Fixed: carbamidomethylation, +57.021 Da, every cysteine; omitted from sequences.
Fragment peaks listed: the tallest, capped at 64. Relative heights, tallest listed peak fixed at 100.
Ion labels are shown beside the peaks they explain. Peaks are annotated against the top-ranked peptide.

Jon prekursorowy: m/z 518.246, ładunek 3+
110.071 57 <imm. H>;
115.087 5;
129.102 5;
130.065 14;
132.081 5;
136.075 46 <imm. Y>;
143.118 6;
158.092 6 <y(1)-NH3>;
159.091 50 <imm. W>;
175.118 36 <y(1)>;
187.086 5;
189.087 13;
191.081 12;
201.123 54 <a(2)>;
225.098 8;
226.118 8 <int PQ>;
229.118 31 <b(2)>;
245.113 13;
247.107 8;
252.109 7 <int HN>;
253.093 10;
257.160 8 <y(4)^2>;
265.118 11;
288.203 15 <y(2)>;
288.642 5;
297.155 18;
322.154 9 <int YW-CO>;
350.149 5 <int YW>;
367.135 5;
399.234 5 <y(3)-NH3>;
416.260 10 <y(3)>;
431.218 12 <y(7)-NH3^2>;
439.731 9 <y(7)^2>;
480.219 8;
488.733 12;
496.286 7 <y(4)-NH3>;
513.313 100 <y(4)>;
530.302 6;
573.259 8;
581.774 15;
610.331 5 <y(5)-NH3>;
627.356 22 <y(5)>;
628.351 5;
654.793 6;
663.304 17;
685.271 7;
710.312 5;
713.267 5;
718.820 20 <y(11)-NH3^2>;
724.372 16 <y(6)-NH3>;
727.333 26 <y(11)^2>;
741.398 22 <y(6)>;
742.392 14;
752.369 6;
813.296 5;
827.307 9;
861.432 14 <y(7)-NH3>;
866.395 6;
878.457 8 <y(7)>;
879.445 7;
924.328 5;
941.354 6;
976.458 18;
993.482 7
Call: VEYWD(-h2o)HNNPQIR 45% / VE(-h2o)YWDHNNPQIR 15%
The doubt is over which residue is modified.
Measured neutral mass: 1551.716 Da

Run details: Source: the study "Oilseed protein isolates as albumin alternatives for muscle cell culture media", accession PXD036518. The sample: organism: Brassica napus; material: rapeseed protein isolate; extract: alkaline extraction, acid precipitation, soluble at pH 7.2, ultrafiltration 3 kDa. The digesting enzyme was trypsin. MS/MS on Orbitrap Exploris 480, fragmentation by HCD.